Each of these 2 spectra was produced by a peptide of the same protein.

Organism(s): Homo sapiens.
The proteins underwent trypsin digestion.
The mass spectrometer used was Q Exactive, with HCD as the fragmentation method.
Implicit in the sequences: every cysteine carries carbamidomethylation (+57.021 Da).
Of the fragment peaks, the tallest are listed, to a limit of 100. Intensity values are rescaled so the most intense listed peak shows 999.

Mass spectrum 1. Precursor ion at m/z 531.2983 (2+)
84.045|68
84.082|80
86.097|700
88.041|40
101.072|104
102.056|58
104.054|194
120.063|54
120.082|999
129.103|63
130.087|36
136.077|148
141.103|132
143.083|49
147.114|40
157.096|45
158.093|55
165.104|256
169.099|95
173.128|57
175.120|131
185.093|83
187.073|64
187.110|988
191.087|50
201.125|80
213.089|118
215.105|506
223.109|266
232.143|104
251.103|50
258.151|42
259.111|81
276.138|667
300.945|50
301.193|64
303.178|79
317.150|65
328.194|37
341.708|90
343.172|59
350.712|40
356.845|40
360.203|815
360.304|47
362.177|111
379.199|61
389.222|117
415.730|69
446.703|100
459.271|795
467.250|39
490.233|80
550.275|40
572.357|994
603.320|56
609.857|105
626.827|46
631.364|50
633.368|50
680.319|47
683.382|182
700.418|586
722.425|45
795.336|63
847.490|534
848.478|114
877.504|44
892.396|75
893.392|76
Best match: DVFQLVGAGR
Match confidence: very high
Annotation: {"175.120": "y1", "232.143": "y2", "303.178": "y3", "360.203": "y4", "459.271": "y5", "572.357": "y6", "700.418": "y7", "350.712": "y7 2+", "847.490": "y8", "215.105": "b2", "362.177": "b3", "490.233": "b4", "603.320": "b5", "158.093": "y1-NH3", "343.172": "y4-NH3", "415.730": "y8-NH3 2+", "88.041": "a1", "187.110": "a2", "276.138": "FQ internal", "389.222": "FQL internal", "84.045": "imm(Q-NH3)", "86.097": "imm(L/I)", "101.072": "imm(Q)", "120.082": "imm(F)"}

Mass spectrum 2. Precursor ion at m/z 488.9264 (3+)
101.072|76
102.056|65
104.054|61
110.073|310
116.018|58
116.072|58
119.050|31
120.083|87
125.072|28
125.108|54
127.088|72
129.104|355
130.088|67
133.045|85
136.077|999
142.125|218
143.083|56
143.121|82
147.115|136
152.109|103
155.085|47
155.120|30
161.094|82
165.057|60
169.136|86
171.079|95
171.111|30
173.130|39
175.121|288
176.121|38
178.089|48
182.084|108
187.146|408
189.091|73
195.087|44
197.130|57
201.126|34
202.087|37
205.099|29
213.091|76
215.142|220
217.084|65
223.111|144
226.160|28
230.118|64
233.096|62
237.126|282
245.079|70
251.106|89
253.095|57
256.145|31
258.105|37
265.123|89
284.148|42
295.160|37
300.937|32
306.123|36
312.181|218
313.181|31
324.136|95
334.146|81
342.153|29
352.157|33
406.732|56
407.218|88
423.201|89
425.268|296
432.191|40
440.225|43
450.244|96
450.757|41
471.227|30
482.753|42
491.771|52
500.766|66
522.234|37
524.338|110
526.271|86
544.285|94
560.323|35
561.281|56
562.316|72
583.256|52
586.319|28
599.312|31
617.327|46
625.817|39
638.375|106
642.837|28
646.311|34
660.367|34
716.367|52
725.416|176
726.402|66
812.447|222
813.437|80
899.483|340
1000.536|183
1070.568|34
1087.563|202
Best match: LTYSTSSSNVIHR
Match confidence: very high
Annotation: {"175.121": "y1", "312.181": "y2", "425.268": "y3", "524.338": "y4", "638.375": "y5", "725.416": "y6", "812.447": "y7", "406.732": "y7 2+", "899.483": "y8", "450.244": "y8 2+", "1000.536": "y9", "500.766": "y9 2+", "1087.563": "y10", "544.285": "y10 2+", "625.817": "y11 2+", "215.142": "b2", "197.130": "b2-H2O", "187.146": "a2", "161.094": "ST-CO internal", "171.079": "ST-H2O internal", "189.091": "ST internal", "223.111": "YS-CO internal", "233.096": "YS-H2O internal", "237.126": "TY-CO internal", "251.106": "YS internal", "265.123": "TY internal", "334.146": "TYS-H2O internal", "352.157": "TYS internal", "110.073": "imm(H)", "136.077": "imm(Y)"}

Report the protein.
Endoplasmic reticulum aminopeptidase 2 (ERAP2, Q6P179).

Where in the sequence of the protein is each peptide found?
LTYSTSSSNVIHR (590-602), DVFQLVGAGR (665-674).

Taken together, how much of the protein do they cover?
2% coverage, from 23 of 960 residues.